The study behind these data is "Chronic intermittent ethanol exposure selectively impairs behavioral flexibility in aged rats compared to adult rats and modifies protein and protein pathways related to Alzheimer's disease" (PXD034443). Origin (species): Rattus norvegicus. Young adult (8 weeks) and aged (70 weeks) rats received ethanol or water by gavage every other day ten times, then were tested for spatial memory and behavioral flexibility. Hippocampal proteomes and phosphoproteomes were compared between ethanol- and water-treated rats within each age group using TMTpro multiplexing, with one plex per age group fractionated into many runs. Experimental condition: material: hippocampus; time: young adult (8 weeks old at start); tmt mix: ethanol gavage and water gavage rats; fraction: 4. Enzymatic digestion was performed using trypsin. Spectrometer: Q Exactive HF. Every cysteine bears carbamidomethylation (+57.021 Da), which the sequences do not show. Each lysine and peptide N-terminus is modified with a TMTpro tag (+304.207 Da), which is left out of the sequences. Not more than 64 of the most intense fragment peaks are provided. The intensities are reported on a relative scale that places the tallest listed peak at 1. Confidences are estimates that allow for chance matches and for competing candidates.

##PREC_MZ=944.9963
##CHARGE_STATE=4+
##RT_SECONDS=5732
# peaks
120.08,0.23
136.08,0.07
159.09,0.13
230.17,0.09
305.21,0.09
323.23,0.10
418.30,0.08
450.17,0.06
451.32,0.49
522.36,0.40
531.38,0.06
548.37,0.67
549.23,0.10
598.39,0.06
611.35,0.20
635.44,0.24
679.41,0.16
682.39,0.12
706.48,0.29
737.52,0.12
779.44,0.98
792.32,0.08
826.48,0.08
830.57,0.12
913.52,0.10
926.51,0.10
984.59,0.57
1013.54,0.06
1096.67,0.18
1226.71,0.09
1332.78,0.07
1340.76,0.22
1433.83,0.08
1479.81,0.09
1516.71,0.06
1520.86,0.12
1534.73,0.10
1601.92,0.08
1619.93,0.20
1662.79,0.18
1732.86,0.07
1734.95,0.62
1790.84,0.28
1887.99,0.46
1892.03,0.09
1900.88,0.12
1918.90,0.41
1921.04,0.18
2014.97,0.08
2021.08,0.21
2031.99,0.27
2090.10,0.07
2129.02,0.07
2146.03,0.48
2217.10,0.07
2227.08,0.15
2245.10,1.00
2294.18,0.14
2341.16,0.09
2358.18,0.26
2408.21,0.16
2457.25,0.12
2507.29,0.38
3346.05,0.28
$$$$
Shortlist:
- KPEGGPGTTSVDWTSADNVLDGASFMPK (prob. 0.90)
PTMs: only the fixed ones
Chemical formula: C148[13C]21H265N35[15N]6O53S
Precursor mass error: +0.3 ppm
Protein match: Oxysterol-binding protein (Osbp2, D3ZHG4)
Location: 511-538
Organism: Rattus norvegicus
Observed mass: 3775.956 Da
Fragment matches:
548.37 → y2
1734.95 → b12
451.32 → y1
120.08 → immonium F
1619.93 → b11
1921.04 → b13
679.41 → y3
159.09 → immonium W
737.52 → b1
1520.86 → b10
913.52 → y5
305.21 → cleaved tag
1601.92 → b11-H2O
826.48 → y4
1433.83 → b9
1332.78 → b8